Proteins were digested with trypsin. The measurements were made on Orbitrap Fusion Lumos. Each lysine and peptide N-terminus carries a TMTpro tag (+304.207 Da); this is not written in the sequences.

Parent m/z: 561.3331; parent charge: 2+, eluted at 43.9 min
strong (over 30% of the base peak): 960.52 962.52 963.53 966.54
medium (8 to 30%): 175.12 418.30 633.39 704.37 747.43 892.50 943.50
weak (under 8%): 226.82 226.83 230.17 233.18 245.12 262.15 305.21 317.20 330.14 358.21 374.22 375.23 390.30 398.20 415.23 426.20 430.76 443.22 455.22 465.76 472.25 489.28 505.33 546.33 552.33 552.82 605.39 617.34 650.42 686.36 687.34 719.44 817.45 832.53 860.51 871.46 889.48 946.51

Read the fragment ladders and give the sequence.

The precursor at m/z 561.3331, charge 2+, has a neutral mass of 1120.652 Da.

Reading the y ions from the C-terminus, with water plus a proton (19.018) as the start:
y1 175.12: +156.10 = R
y2 262.15: +87.03 = S
y3 375.23: +113.08 = L/I
y4 489.28: +114.05 = N
y? 617.34: +128.06 = perhaps Q, or A + G (order unknown)
y? 704.37: +87.03 = S
From the end of the y ladder to the whole peptide (MH+): 417.29 = L/I with the terminal +304.21

Beginning at a proton (1.007), read the b ions from the N-terminus:
b1 418.30: +417.29 = L/I with the terminal +304.21
b2 505.33: +87.03 = S
b? 633.39: +128.06 = perhaps Q, or A + G (order unknown)
b? 747.43: +114.04 = N
b? 860.51: +113.08 = L/I
Between the last b ion and the whole peptide (MH+ - H2O): 243.14 = perhaps R + S (order unknown)

These singly charged ions give only part of the sequence: LS[128.06 Da]NLSR. I and L are not distinguished.

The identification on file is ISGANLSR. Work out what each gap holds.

GA weighs 128.059, for the gap of 128.06.
Calculated mass 1120.653 Da; observed 1120.652 Da.

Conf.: 99%
Peak labels:
175.12: y1
245.12: y2-NH3
262.15: y2
305.21: cleaved tag
330.14: int SGAN
358.21: y3-NH3
375.23: y3
390.30: a1
418.30: b1
472.25: y4-NH3
489.28: y4
505.33: b2
552.33: prec-H2O++
552.82: prec-NH3++
605.39: a4
617.34: y6
633.39: b4
686.36: y7-H2O
687.34: y7-NH3
704.37: y7
719.44: a5
747.43: b5
860.51: b6